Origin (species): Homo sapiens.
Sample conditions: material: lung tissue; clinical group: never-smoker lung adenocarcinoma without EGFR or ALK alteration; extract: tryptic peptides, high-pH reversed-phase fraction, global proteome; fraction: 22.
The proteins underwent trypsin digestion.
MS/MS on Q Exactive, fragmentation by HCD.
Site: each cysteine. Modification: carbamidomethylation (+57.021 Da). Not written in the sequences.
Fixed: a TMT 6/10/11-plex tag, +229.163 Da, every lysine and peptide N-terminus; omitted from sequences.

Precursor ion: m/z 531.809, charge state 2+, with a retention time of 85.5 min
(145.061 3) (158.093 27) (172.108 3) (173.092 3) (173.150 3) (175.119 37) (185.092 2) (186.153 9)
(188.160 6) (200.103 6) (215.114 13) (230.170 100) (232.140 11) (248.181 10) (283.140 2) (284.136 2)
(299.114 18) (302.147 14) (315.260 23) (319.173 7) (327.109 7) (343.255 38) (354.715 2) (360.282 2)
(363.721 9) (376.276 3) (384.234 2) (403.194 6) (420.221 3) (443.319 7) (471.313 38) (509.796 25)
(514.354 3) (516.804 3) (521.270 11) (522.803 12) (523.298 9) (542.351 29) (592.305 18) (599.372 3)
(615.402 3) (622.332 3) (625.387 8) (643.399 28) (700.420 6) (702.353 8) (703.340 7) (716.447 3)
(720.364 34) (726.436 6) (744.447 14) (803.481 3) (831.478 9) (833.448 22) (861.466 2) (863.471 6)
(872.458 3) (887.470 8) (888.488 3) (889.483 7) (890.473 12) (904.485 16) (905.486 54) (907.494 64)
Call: LQATTSGR, probability 99%
Modified residues: only the fixed ones | Molecular formula: C41[13C]4H80N13[15N]O15 | Monoisotopic mass: 1061.6032 Da | Matched intensity: 63% | Bond coverage: 7 of 7 | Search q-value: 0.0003 | From protein: Matrix metalloproteinase-28 (MMP28, Q9H239) | Protein positions: 493-500 | Order taken from the database: none
Ions assigned:
175.119	y1
232.140	y2
319.173	y3
420.221	y4
521.270	y5
592.305	y6
720.364	y7
343.255	b1
471.313	b2
542.351	b3
643.399	b4
744.447	b5
831.478	b6
158.093	y1-NH3
215.114	y2-NH3
302.147	y3-NH3
403.194	y4-NH3
702.353	y7-H2O
703.340	y7-NH3
625.387	b4-H2O
726.436	b5-H2O
315.260	a1
443.319	a2
514.354	a3
615.402	a4
716.447	a5
803.481	a6
522.803	precursor-H2O^2
523.298	precursor-NH3^2
145.061	SG internal
172.108	QA-CO internal
173.092	AT internal
200.103	QA internal
230.170	cleaved tag